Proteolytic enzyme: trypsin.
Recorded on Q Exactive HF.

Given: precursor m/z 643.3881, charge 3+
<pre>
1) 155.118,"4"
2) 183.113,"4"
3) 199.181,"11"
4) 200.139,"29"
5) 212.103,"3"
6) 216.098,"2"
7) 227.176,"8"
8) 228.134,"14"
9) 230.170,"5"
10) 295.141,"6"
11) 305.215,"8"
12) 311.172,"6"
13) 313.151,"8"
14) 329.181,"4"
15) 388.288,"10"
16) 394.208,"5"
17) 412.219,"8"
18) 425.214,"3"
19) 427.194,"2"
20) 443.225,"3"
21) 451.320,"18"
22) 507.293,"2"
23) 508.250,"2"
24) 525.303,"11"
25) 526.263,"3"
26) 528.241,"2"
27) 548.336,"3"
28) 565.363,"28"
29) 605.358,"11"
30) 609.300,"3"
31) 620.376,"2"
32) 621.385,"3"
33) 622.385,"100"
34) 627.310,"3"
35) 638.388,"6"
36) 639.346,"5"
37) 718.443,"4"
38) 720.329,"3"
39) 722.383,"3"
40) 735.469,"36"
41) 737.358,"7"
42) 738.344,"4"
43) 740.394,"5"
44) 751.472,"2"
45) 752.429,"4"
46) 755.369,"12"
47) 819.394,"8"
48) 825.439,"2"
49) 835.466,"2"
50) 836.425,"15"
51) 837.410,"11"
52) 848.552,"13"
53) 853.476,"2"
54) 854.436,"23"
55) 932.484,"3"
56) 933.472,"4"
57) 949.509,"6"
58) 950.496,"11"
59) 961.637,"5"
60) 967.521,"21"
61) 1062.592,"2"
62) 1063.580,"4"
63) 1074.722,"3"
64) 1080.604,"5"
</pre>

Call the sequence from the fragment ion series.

Neutral precursor mass: 1927.142 Da, from m/z 643.3881 at charge 3+.

For the y series, read from the C-terminus and start from water plus a proton (19.018):
y1 451.320: +432.302 = K(+304.21)
y2 565.363: +114.043 = N
y3 622.385: +57.022 = G
y4 735.469: +113.084 = L/I
y5 848.552: +113.083 = L/I
y6 961.637: +113.085 = L/I
y7 1074.722: +113.085 = L/I
From the last y ion to the intact peptide (MH+): 853.43 = residues not identified by this step

Here is the b series, read from the N-terminus and starting from a proton (1.007):
b2 228.134: +227.127 = maybe A + R, or L/I + N, or Q + V; order not shown
b3 329.181: +101.047 = T
b4 443.225: +114.044 = N
b? 755.369: +312.144 = residues not identified by this step
b? 854.436: +99.067 = V
b? 967.521: +113.085 = L/I
b? 1080.604: +113.083 = L/I

The steps fix [227.127 Da]TN[312.144 Da]VLLLLGNK[TMTpro], where a mass stands for residues that they leave open. I and L are not distinguished.

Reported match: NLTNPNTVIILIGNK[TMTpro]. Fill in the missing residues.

- NL: calculated 227.127, observed 227.127
- PNT: calculated 312.143, observed 312.144
Peptide mass: 1927.143 Da (calculated).

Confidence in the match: 0.99
Interpreted peaks: [(451.320, "y1"), (565.363, "y2"), (622.385, "y3"), (735.469, "y4"), (848.552, "y5"), (961.637, "y6"), (1074.722, "y7"), (228.134, "b2"), (329.181, "b3"), (443.225, "b4"), (755.369, "b7"), (854.436, "b8"), (967.521, "b9"), (1080.604, "b10"), (548.336, "y2-NH3"), (605.358, "y3-NH3"), (718.443, "y4-NH3"), (311.172, "b3-H2O"), (425.214, "b4-H2O"), (737.358, "b7-H2O"), (738.344, "b7-NH3"), (836.425, "b8-H2O"), (837.410, "b8-NH3"), (949.509, "b9-H2O"), (950.496, "b9-NH3"), (1062.592, "b10-H2O"), (1063.580, "b10-NH3"), (200.139, "a2"), (199.181, "internal II-CO"), (212.103, "internal NP"), (216.098, "internal TN"), (227.176, "internal II"), (295.141, "internal TNP-H2O"), (313.151, "internal TNP"), (412.219, "internal PNTV"), (427.194, "internal TNPN"), (525.303, "internal PNTVI"), (638.388, "internal PNTVII"), (305.215, "tag ion")]